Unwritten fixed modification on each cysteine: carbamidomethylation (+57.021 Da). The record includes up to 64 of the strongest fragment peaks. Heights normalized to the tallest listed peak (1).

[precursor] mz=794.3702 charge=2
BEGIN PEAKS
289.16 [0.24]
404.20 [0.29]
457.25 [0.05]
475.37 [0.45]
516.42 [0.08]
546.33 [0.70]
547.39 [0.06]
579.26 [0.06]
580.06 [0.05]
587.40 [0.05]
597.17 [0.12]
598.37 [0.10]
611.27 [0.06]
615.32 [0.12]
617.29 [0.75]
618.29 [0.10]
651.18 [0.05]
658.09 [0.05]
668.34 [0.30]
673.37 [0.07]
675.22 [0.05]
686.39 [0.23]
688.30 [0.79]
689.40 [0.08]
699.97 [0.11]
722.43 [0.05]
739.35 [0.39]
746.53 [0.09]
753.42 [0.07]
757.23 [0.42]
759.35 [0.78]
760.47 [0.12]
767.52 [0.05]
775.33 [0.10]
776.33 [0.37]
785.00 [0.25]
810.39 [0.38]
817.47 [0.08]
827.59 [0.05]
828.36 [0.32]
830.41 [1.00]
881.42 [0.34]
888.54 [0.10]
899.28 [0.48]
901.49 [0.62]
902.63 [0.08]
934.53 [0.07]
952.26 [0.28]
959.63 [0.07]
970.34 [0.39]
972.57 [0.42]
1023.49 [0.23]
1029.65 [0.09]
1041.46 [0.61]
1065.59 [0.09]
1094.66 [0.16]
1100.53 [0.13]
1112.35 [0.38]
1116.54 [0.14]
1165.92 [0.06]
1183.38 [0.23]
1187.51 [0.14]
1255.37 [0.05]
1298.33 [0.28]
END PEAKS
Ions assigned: [(289.16, "y3"), (404.20, "y4"), (475.37, "y5"), (546.33, "y6"), (617.29, "y7"), (688.30, "y8"), (759.35, "y9"), (830.41, "y10"), (901.49, "y11"), (972.57, "y12"), (1029.65, "y13"), (1116.54, "y14"), (673.37, "y17++"), (457.25, "y5-H2O"), (547.39, "y6 isotope"), (618.29, "y7 isotope"), (689.40, "y8 isotope"), (760.47, "y9 isotope"), (902.63, "y11 isotope")]
Leading candidate: ELGGDSGAAAAAAAADGGR [confident]
Monoisotopic mass: 1586.7285 Da
Bond coverage: 13 of 18
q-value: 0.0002
Taxon: Trichonephila clavipes

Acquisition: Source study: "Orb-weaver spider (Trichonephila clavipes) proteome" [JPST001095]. Biological source: Trichonephila clavipes. Sample details: material: dragline silk. Digest: trypsin. The spectra were recorded on LTQ Orbitrap. Fragment m/z values are accurate only to about 0.5.